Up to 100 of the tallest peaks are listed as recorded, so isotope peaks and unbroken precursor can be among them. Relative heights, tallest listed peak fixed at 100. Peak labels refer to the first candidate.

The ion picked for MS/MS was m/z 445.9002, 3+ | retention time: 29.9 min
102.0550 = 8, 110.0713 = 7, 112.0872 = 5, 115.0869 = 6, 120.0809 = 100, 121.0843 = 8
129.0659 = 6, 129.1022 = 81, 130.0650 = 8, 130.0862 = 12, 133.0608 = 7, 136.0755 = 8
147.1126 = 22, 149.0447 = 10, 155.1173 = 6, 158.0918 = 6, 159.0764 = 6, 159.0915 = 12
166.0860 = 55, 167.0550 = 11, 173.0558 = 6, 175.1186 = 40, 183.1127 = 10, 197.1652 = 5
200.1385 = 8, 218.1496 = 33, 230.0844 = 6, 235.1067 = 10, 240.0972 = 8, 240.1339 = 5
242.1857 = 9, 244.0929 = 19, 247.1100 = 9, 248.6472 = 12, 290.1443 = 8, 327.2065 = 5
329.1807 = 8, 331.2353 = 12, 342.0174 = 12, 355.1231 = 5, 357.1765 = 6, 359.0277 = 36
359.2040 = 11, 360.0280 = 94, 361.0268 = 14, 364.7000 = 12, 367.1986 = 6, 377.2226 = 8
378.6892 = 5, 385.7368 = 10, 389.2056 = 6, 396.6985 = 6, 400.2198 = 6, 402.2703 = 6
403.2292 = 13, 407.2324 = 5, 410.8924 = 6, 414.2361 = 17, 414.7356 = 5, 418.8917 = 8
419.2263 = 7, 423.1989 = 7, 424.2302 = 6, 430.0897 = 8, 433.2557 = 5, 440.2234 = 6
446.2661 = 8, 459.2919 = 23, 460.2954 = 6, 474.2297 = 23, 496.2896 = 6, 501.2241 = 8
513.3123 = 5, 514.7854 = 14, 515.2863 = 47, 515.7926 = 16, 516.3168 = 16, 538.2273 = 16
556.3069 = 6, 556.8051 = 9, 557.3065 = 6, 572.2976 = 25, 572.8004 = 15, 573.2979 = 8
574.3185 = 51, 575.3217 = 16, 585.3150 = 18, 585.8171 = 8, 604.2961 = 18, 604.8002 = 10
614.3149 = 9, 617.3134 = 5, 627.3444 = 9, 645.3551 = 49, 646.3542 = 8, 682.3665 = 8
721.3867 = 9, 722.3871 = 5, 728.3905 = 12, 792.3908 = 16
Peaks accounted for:
112.0872 immonium R-NH3
158.0918 y1-NH3
159.0915 immonium W
175.1186 y1
242.1857 b2
248.6472 b4-NH3 2+
359.2040 y3-CH4SO
423.1989 y3
440.2234 prec-NH3 3+
474.2297 y4-CH4SO
496.2896 b4-NH3
513.3123 b4
538.2273 y4
572.2976 y9-CH4SO 2+
572.8004 y9-CH4SO 2+ iso1
573.2979 y5-CH4SO
604.2961 y9 2+
604.8002 y9 2+ iso1
682.3665 b5-NH3
Putative peptide: KIRDWVDM[+15.9949]TR
Match confidence: probable, 90%
Chemical formula: C57H94N18O17S; Calculated monoisotopic mass: 1334.6765 Da; Precursor mass error: +1.7 ppm; Intensity explained: 17%; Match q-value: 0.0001; Measured neutral mass: 1334.679 Da; Stretches of unproven order: R3-D4, W5-V6, M8-T9

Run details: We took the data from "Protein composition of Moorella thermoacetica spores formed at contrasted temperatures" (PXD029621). Species: Moorella thermoacetica ATCC 39073. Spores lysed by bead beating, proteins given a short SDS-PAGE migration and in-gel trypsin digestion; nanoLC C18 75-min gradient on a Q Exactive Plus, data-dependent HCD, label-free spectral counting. Sample conditions: strain: ATCC 39073; material: spores; treatment: sporulation at 55 °C; medium: meat liver agar; extract: total spore protein extract. The protease used was trypsin. Acquisition details: instrument Exactive Plus, fragmentation HCD.